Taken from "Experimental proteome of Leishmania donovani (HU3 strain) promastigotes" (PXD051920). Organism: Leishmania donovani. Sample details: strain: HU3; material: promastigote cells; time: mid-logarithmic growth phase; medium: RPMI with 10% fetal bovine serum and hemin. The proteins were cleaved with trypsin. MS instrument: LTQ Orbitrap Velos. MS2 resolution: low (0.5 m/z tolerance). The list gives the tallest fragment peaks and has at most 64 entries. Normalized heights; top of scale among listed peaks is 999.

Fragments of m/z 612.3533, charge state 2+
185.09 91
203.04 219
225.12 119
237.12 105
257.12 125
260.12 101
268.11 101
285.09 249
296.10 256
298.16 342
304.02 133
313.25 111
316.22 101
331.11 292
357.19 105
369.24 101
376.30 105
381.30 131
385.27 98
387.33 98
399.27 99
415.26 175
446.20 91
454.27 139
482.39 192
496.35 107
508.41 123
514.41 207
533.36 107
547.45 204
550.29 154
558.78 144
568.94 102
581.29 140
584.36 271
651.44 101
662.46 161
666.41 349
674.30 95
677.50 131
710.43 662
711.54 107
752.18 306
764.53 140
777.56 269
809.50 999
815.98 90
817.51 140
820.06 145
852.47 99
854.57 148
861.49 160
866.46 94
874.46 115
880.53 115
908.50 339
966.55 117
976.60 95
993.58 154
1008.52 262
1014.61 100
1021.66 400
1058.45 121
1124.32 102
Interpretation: TTLVVYDIATK
Match probability: 0.99
Also possible: none found
Modifications: none | Molecular formula: C56H94N12O18 | Calculated monoisotopic mass: 1222.6809 Da | Cleavages seen: 6 of 10 | Order not fixed by the main ion series: D7-A9, T10-K11
Annotated peaks:
185.09 91 b2-H2O
203.04 219 b2
225.12 119 ?
237.12 105 ?
257.12 125 ?
260.12 101 ?
268.11 101 ?
285.09 249 ?
296.10 256 ?
298.16 342 b3-H2O
304.02 133 ?
313.25 111 ?
316.22 101 b3
331.11 292 ?
357.19 105 ?
369.24 101 ?
376.30 105 ?
381.30 131 ?
385.27 98 ?
387.33 98 a4
399.27 99 ?
415.26 175 b4
446.20 91 ?
454.27 139 ?
482.39 192 ?
496.35 107 b5-H2O
508.41 123 ?
514.41 207 b5
533.36 107 ?
547.45 204 y5
550.29 154 ?
558.78 144 ?
568.94 102 ?
581.29 140 ?
584.36 271 ?
651.44 101 ?
662.46 161 ?
666.41 349 ?
674.30 95 ?
677.50 131 b6
710.43 662 y6
711.54 107 y6 13C
752.18 306 ?
764.53 140 ?
777.56 269 ?
809.50 999 y7
815.98 90 ?
817.51 140 ?
820.06 145 ?
852.47 99 ?
854.57 148 ?
861.49 160 ?
866.46 94 ?
874.46 115 ?
880.53 115 ?
908.50 339 y8
966.55 117 ?
976.60 95 b9
993.58 154 ?
1008.52 262 ?
1014.61 100 ?
1021.66 400 y9
1058.45 121 ?
1124.32 102 ?